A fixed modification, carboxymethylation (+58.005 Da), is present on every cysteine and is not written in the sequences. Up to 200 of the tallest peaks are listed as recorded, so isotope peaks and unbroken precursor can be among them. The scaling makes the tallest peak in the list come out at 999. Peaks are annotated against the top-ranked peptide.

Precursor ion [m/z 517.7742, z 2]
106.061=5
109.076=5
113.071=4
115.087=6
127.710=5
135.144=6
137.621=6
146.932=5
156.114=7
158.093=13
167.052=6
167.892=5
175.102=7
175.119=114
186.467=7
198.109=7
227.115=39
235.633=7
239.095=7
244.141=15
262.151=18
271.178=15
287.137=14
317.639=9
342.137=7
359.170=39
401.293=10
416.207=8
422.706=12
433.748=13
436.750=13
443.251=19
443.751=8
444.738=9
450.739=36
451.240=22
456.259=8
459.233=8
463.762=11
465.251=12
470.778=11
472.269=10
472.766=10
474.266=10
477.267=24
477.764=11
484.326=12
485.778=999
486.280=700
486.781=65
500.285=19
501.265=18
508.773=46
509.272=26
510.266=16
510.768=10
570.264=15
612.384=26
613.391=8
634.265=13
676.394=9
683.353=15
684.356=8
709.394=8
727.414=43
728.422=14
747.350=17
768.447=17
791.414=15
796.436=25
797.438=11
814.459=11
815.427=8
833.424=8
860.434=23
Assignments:
ion	m/z
y1 +R	175.119
y3 +LL	401.293
y6 +DQM(ox)	791.414
y7^2+ +R	474.266
b2 +SR	244.141
b3 +D	359.170
b5 +QM(ox)	634.265
b5^2+	317.639
b6 +L	747.350
b7 +L	860.434
y1-NH3	158.093
y2-NH3	271.178
y4-CH4SO	484.326
y5-CH4SO	612.384
y6-CH4SO	727.414
y7-H2O^2+	465.251
b2-NH3	227.115
b5-CH4SO	570.264
b6-CH4SO	683.353
b7-CH4SO	796.436
prec-CH4SO^2+	485.778
prec-H2O^2+	508.773
prec-CH4SO^2+ isotope	486.280
prec-CH4SO^2+ 2nd isotope	486.781
prec-H2O^2+ isotope	509.272
y5-CH4SO isotope	613.391
b6-CH4SO isotope	684.356
y6-CH4SO isotope	728.422
b7-CH4SO isotope	797.438
Possible peptides:
1) SRDQM(ox)LLR | very high, 99%
Monoisotopic mass: 1033.5339 Da; Share of listed intensity explained: 83%; Cleavages seen: 6 of 7; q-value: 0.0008; Neutral mass: 1033.534 Da

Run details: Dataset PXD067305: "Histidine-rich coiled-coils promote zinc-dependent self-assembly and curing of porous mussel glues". The sample was obtained from Mytilus edulis. Proteolysis was carried out with trypsin. Acquisition instrument: Orbitrap Fusion.